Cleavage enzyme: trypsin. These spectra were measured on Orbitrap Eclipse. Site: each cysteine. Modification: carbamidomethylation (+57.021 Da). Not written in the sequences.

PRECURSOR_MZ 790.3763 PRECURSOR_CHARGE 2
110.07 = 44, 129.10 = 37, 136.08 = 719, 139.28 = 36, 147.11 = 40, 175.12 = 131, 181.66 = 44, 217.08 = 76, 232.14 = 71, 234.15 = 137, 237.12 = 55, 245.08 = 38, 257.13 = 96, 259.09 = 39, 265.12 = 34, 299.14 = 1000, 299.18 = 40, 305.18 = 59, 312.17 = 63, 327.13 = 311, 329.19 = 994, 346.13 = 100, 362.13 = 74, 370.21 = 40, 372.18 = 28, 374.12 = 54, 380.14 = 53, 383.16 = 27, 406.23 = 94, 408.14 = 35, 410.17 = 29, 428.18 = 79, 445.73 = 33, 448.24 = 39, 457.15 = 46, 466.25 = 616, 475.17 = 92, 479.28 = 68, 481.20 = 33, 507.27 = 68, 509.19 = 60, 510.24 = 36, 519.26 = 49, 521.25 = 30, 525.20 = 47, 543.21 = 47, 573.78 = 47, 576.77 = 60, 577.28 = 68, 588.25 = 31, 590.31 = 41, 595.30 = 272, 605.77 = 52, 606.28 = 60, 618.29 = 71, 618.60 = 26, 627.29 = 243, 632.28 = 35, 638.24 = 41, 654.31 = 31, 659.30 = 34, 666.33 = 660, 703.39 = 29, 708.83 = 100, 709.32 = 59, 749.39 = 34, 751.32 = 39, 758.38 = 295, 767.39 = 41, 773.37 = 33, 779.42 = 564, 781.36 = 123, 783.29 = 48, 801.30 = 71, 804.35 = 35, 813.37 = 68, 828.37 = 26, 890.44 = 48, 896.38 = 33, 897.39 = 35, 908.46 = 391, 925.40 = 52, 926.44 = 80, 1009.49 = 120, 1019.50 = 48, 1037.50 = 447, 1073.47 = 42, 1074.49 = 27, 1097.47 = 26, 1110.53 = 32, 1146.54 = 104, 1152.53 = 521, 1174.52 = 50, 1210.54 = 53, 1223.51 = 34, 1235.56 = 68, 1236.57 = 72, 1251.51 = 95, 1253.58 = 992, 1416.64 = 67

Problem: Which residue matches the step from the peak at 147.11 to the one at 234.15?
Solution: The difference is 87.04, which corresponds to serine (S), residue mass 87.03.

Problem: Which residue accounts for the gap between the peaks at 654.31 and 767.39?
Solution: The observed gap, 113.08, agrees with the residue mass of leucine or isoleucine (L/I), 113.08.

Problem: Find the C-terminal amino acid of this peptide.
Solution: Lysine, i.e. K.

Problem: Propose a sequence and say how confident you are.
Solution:
  AGQLHM[+15.9949]IYEDTASK - high, 99%

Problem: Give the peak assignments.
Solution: 110.07 = imm. H | 129.10 = y1-H2O | 136.08 = imm. Y | 147.11 = y1 | 234.15 = y2 | 257.13 = b3 | 305.18 = y3 | 370.21 = b4 | 406.23 = y4 | 479.28 = a5 | 507.27 = b5 | 521.25 = y5 | 590.31 = b6-CH4SO | 605.77 = y10 2+ | 632.28 = y6-H2O | 654.31 = b6 | 703.39 = b7-CH4SO | 749.39 = b7-H2O | 758.38 = precursor-CH4SO 2+ | 767.39 = b7 | 781.36 = precursor-H2O 2+ | 813.37 = y7 | 926.44 = y8 | 1009.49 = y9-CH4SO | 1073.47 = y9 | 1110.53 = b10-CH4SO | 1146.54 = y10-CH4SO | 1174.52 = b10 | 1210.54 = y10 | 1416.64 = b13-NH3
Likely co-fragmented peptide: YYTDEELAEHPGR (2+, m/z 790.36): 175.12 = y1 | 232.14 = y2 | 327.13 = b2 | 329.19 = y3 | 428.18 = b3 | 466.25 = y4 | 595.30 = y5 | 666.33 = y6 | 779.42 = y7 | 801.30 = b6 | 908.46 = y8 | 1037.50 = y9 | 1152.53 = y10 | 1251.51 = b10 | 1253.58 = y11